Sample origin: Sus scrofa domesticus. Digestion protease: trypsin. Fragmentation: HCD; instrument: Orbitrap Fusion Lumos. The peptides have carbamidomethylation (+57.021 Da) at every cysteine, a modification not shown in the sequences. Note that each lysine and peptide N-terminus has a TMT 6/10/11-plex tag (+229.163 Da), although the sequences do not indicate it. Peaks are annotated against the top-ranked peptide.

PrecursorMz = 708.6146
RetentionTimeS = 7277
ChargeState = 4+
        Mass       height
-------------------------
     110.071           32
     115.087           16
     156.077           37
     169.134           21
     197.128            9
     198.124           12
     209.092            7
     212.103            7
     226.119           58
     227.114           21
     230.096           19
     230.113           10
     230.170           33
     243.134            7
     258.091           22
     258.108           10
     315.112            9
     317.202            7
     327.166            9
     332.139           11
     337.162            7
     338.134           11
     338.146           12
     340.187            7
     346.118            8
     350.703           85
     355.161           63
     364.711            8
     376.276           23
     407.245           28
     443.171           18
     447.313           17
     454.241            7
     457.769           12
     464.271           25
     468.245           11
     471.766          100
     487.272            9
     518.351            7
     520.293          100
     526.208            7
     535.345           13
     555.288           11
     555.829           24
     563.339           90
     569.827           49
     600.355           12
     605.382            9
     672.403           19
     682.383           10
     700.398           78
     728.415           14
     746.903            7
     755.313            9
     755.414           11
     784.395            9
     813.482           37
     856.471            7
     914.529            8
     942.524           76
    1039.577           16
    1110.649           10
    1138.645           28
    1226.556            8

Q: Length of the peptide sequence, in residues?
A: It has 23 residues.

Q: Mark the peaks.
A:
* 156.077 = y1+
* 227.114 = y2+
* 454.241 = y4+
* 555.288 = y5+
* 784.395 = y7+
* 1226.556 = y11+
* 317.202 = b1+
* 464.271 = b2+
* 563.339 = b3+
* 700.398 = b4+
* 350.703 = b4++
* 813.482 = b5+
* 407.245 = b5++
* 942.524 = b6+
* 471.766 = b6++
* 1039.577 = b7+
* 520.293 = b7++
* 1138.645 = b8+
* 569.827 = b8++
* 682.383 = b10++
* 746.903 = b11++
* 337.162 = y3-H2O+
* 338.146 = y3-NH3+
* 535.345 = a3+
* 672.403 = a4+
* 914.529 = a6+
* 1110.649 = a8+
* 169.134 = internal PV-CO
* 197.128 = internal PV
* 198.124 = internal PQ-CO
* 212.103 = internal QT-H2O
* 226.119 = internal PQ
* 230.096 = internal PC-CO
* 230.113 = internal QT
* 243.134 = internal LE
* 258.091 = internal PC
* 258.108 = internal QE
* 315.112 = internal PCG
* 340.187 = internal LEP
* 346.118 = internal CGQ
* 355.161 = internal PQE
* 443.171 = internal PCGQ
* 468.245 = internal PQEL
* 110.071 = imm. H
* 230.170 = whole tag

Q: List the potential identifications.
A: SFVHLEPVPQELPCGQTQTVQAH
ID confidence: very strong